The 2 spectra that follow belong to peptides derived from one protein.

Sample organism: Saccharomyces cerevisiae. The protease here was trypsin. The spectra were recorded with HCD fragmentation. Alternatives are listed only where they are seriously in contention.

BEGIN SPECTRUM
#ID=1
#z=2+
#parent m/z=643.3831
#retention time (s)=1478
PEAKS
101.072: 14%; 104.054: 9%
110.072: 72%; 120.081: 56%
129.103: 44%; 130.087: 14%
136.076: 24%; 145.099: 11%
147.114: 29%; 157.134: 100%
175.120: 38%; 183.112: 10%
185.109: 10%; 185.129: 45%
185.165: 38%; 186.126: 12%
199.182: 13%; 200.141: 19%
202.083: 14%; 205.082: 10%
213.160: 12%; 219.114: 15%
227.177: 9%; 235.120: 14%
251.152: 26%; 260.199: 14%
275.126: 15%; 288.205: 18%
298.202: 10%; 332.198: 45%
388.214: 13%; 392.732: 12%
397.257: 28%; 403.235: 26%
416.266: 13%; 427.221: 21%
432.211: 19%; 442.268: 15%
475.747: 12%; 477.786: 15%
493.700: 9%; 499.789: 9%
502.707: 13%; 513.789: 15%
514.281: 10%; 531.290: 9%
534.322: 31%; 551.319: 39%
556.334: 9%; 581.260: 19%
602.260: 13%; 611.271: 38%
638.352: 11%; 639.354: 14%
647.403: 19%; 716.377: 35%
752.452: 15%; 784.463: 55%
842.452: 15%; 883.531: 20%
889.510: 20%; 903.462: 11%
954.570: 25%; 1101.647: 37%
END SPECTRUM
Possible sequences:
#1 AIFAVHLHHLK, 99%
Fragment assignments: 110.072 (immonium H) | 120.081 (immonium F) | 129.103 (y1-H2O) | 130.087 (y1-NH3) | 147.114 (y1) | 157.134 (a2) | 185.129 (b2) | 219.114 (int. FA) | 251.152 (int. HL) | 260.199 (y2) | 275.126 (int. HH) | 332.198 (b3) | 388.214 (int. HLH) | 392.732 (y6++) | 397.257 (y3) | 403.235 (b4) | 442.268 (y7++) | 477.786 (y8++) | 513.789 (b9++) | 534.322 (y4) | 551.319 (y9++) | 647.403 (y5) | 752.452 (b7) | 784.463 (y6) | 883.531 (y7) | 889.510 (b8) | 954.570 (y8) | 1101.647 (y9)

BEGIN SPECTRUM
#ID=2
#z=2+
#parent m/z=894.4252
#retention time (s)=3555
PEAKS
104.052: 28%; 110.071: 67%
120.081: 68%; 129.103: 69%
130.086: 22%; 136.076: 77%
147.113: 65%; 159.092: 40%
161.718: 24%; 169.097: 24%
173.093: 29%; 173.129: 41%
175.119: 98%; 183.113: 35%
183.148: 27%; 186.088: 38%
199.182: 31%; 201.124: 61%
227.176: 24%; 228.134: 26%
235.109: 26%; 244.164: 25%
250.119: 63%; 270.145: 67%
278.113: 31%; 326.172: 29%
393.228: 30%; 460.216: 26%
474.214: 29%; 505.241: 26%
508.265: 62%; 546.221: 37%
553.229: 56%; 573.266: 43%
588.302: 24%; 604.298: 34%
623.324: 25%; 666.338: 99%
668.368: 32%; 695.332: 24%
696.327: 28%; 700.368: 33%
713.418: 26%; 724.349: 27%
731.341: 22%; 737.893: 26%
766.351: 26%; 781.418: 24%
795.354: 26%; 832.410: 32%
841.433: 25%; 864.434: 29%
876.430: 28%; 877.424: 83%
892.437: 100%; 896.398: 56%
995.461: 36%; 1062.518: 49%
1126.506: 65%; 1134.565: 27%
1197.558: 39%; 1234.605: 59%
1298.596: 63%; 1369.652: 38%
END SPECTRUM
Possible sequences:
#1 VTSMATAMVTELGM[+15.9949]SDK, 90%
Fragment assignments: 104.052 (immonium M) | 129.103 (y1-H2O) | 130.086 (y1-NH3) | 147.113 (y1) | 173.129 (a2) | 183.113 (b2-H2O) | 201.124 (b2) | 270.145 (b3-H2O) | 553.229 (y5) | 573.266 (b6-H2O) | 795.354 (y7) | 832.410 (y8-CH4SO) | 864.434 (a9) | 892.437 (b9) | 896.398 (y8) | 995.461 (y9) | 1062.518 (y10-CH4SO) | 1126.506 (y10) | 1197.558 (y11) | 1234.605 (y12-CH4SO) | 1298.596 (y12) | 1369.652 (y13)

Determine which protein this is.
Mitochondrial inner membrane m-AAA protease component YTA12 (YTA12, P40341).

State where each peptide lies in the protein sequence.
AIFAVHLHHLK (526-536), VTSMATAMVTELGMSDK (693-709).

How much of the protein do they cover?
Residues covered: 28; residues in the protein: 825; coverage: 3%.